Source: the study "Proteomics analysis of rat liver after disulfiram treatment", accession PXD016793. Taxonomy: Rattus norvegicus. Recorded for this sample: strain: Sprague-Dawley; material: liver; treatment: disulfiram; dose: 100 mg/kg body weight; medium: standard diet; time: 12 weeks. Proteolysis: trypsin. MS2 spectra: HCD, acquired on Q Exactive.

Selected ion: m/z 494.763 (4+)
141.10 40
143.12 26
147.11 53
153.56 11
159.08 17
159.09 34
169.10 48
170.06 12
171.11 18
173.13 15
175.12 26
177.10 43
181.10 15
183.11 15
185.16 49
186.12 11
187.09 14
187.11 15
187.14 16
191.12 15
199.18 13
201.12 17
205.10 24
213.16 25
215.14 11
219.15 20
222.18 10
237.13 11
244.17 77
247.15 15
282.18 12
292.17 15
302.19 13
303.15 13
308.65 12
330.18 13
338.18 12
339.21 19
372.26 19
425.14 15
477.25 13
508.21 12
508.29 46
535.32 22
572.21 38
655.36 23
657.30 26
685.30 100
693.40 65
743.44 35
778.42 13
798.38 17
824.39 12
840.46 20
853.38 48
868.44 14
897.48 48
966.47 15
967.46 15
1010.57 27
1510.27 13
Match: LN[Deamidated]DGHFIPALGFGTYKPK - high, 95%
PTMs: deamidation on N2
Formula: C94H138N22O25
Share of listed intensity explained: 37%
Cleavages seen: 10 of 17
Matched peaks: 685.30 -> b6; 244.17 -> y2; 693.40 -> y6; 147.11 -> y1; 897.48 -> y8; 1010.57 -> y9; 657.30 -> a6; 535.32 -> y4; 840.46 -> y7; 372.26 -> y3; 339.21 -> int PALG; 201.12 -> a2; 798.38 -> b7; 425.14 -> int N[Deamidated]DGH; 966.47 -> b9; 282.18 -> int IPA